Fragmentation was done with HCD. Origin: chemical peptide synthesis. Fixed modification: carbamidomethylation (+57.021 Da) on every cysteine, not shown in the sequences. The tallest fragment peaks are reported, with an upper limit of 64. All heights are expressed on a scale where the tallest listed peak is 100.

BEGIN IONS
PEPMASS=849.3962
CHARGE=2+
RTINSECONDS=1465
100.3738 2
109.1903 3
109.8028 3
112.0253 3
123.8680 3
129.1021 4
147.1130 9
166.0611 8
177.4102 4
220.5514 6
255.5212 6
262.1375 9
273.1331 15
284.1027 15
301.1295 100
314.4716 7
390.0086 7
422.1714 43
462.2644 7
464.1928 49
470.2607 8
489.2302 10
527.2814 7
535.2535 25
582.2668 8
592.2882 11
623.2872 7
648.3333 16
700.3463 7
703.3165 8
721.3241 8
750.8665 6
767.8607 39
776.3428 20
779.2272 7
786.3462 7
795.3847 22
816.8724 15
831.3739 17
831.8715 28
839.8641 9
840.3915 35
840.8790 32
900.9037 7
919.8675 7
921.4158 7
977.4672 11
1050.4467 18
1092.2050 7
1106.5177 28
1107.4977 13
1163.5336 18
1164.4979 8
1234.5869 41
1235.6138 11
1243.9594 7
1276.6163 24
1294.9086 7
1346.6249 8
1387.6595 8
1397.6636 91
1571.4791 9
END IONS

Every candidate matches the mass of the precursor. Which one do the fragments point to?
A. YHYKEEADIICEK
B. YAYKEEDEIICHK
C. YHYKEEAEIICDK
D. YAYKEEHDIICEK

Final answer: C, YHYKEEAEIICDK. Matched b and y ions: 13 for A, 3 for B, 21 for C and 4 for D.

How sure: 0.99
What each peak is: 147.1130 y1; 262.1375 y2; 422.1714 y3; 535.2535 y4; 648.3333 y5; 977.4672 y8; 489.2302 y8++; 1106.5177 y9; 1234.5869 y10; 1397.6636 y11; 767.8607 y12++; 301.1295 b2; 464.1928 b3; 592.2882 b4; 721.3241 b5; 921.4158 b7; 1050.4467 b8; 1163.5336 b9; 582.2668 b9++; 1276.6163 b10; 776.3428 b12++; 129.1021 y1-H2O; 703.3165 b5-H2O; 273.1331 a2; 840.3915 parent-H2O++; 840.8790 parent-NH3++